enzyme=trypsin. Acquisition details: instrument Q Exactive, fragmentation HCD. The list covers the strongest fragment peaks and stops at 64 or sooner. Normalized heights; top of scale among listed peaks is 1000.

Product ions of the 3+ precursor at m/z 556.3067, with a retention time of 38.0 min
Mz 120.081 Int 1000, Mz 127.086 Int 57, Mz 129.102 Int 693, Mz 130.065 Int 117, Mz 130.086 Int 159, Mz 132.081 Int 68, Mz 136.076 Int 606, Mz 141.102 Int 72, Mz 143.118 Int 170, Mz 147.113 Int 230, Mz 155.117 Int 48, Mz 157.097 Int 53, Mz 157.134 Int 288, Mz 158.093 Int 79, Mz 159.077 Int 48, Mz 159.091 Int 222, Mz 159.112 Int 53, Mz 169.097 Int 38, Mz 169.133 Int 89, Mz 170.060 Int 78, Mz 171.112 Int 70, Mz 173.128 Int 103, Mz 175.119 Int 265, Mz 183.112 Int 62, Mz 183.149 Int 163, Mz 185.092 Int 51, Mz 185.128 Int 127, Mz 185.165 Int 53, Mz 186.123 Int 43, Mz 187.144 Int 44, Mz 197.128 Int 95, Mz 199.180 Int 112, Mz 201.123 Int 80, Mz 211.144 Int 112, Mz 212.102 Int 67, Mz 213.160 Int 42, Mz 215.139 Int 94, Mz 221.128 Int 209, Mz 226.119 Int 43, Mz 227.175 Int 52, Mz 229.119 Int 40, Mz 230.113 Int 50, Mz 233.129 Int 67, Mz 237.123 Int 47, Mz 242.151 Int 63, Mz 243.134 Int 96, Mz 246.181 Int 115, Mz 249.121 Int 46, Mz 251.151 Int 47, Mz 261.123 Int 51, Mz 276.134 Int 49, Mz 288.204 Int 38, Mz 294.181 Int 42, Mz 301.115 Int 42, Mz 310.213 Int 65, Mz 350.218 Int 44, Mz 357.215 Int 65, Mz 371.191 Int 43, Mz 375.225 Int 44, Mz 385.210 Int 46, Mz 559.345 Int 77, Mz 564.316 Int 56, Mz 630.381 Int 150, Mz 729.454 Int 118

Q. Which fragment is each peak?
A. y1 +K (147.113), y2 +V (246.181), y3 +E (375.225), y5 +AI (559.345), y6 +A (630.381), y7 +V (729.454), b2 +TF (249.121), y1-H2O (129.102), y1-NH3 (130.086), y3-H2O (357.215), a2 (221.128), int. VAA (242.151), int. PLV (310.213), int. AAIE (385.210), Imm-F (120.081), Imm-Y (136.076)

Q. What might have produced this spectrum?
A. TFQTYSPLVAAIEVK, near certain